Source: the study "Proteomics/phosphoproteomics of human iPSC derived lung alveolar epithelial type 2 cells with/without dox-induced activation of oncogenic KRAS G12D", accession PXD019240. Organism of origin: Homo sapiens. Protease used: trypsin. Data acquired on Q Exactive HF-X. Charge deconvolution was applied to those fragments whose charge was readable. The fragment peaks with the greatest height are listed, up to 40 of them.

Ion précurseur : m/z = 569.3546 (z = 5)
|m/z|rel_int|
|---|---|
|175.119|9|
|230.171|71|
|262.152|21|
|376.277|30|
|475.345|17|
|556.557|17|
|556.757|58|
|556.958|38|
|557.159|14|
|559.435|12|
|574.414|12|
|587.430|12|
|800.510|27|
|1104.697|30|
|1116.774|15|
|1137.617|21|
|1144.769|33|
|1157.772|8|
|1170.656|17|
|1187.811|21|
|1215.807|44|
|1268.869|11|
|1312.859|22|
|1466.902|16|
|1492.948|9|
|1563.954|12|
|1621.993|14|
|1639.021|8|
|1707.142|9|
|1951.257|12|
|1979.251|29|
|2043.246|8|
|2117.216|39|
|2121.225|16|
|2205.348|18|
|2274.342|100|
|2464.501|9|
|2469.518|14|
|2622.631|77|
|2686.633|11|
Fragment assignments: 376.277 = y1; 475.345 = y2; 574.414 = y3; 800.510 = y5; 1157.772 = y6; 1144.769 = b4; 1215.807 = b5; 1312.859 = b6; 2043.246 = b10; 1466.902 = y9-CH4SO; 1563.954 = y10-CH4SO; 1492.948 = b8-CH4SO; 1621.993 = b9-CH4SO; 1979.251 = b10-CH4SO; 2205.348 = b12-CH4SO; 1116.774 = a4; 1187.811 = a5; 556.557 = precursor-CH4SO^5; 230.171 = tag ion
Peptide: (+229.16)-AK(+229.16)K(+229.16)EAPPM(+15.99)EK(+229.16)PEVVK(+229.16) (confidence 0.99)
Chemical formula: C115[13C]20H229N24[15N]5O33S
Monoisotopic mass: 2841.7376 Da
Precursor mass error: -0.3 ppm
Bond coverage: 8 of 14
Protein match: Small ribosomal subunit protein uS19 (RPS15, P62841)
Protein's organism: Homo sapiens
Measured neutral mass: 2841.737 Da
Order not shown by the fragments: A1-E4, P7-E9, P11-E12